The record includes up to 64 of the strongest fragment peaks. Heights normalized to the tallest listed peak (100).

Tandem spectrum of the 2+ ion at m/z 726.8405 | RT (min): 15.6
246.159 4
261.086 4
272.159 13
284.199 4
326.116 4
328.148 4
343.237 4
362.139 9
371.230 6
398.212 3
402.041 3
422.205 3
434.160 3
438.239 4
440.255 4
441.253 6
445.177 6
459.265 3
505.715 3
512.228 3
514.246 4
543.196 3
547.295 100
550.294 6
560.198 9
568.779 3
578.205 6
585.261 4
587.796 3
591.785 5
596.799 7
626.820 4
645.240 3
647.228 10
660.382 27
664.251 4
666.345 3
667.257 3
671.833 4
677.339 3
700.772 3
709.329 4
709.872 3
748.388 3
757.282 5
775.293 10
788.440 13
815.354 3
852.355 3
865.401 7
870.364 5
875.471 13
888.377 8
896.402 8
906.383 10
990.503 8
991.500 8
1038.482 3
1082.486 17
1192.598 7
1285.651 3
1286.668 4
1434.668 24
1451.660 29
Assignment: EMTTDSQLPGFAR
Estimated confidence: 0.99
Other candidates: none
Mods: none
Formula: C61H97N17O22S
Calculated monoisotopic mass: 1451.6715 Da
Intensity explained: 52%
Backbone bonds with an ion: 8 of 12
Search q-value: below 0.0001
Marked peaks:
547.295: y5
660.382: y6
875.471: y8
788.440: y7
647.228: b6-18
775.293: b7-18
906.383: b8
560.198: b5-18
362.139: b3
888.377: b8-18
991.500: y9 M+1
990.503: y9
596.799: y11^2+
1192.598: y11
578.205: b5
445.177: b4-18
438.239: y8^2+
246.159: y2
261.086: b2
587.796: y11-18^2+

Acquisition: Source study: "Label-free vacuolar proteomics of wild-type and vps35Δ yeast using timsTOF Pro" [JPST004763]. The biological source of the sample is Saccharomyces cerevisiae. Sample details: strain: BY4741; material: isolated vacuoles; genotype: vps35 deletion; time: stationary phase. Protein digestion was performed with trypsin. Measured on timsTOF Pro.